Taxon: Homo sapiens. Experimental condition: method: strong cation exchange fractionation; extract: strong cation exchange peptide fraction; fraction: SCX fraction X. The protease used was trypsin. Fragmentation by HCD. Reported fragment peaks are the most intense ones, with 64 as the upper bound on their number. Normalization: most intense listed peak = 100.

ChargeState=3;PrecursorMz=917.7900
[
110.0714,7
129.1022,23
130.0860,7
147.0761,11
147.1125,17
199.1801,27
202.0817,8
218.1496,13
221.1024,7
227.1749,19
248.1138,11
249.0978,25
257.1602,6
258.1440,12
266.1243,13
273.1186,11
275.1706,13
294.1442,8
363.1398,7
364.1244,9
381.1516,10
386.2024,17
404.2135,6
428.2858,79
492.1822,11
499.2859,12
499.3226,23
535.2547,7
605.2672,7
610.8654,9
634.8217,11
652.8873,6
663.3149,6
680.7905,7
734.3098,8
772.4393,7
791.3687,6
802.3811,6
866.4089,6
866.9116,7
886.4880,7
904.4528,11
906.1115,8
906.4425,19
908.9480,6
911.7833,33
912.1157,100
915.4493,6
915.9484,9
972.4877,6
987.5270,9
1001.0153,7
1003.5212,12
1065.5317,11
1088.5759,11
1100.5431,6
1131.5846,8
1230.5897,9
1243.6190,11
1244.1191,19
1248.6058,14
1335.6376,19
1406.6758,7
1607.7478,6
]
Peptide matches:
1) QHDQLEAQKLEYHQVIQQMEQK: 99%
Modifications: none
Theoretical neutral mass: 2750.3446 Da
Bonds covered: 14 of 21
Observed mass: 2750.348 Da
Marked peaks:
m/z 147.1125: y1 +K
m/z 275.1706: y2 +Q
m/z 404.2135: y3 +E
m/z 535.2547: y4 +M
m/z 663.3149: y5 +Q
m/z 791.3687: y6 +Q
m/z 904.4528: y7 +I
m/z 1003.5212: y8 +V
m/z 1131.5846: y9 +Q
m/z 634.8217: y10²⁺ +H
m/z 1001.0153: y16²⁺
m/z 1065.5317: y17²⁺ +E
m/z 1243.6190: y20²⁺ +DQL
m/z 266.1243: b2 +QH
m/z 381.1516: b3 +D
m/z 129.1022: y1-H2O
m/z 130.0860: y1-NH3
m/z 257.1602: y2-H2O
m/z 258.1440: y2-NH3
m/z 386.2024: y3-H2O
m/z 248.1138: b2-H2O
m/z 249.0978: b2-NH3
m/z 363.1398: b3-H2O
m/z 364.1244: b3-NH3
m/z 492.1822: b4-NH3
m/z 605.2672: b5-NH3
m/z 734.3098: b6-NH3
m/z 802.3811: b13-NH3²⁺
m/z 866.4089: b14-NH3²⁺
m/z 915.4493: b15-H2O²⁺
m/z 915.9484: b15-NH3²⁺
m/z 972.4877: b16-NH3²⁺
m/z 1100.5431: b18-NH3²⁺
m/z 1230.5897: b20-NH3²⁺
m/z 911.7833: precursor-H2O³⁺
m/z 912.1157: precursor-NH3³⁺
m/z 499.2859: int(QKLE)
m/z 110.0714: H immonium
m/z 866.9116: b14-NH3²⁺ iso1
m/z 1244.1191: y20²⁺ iso1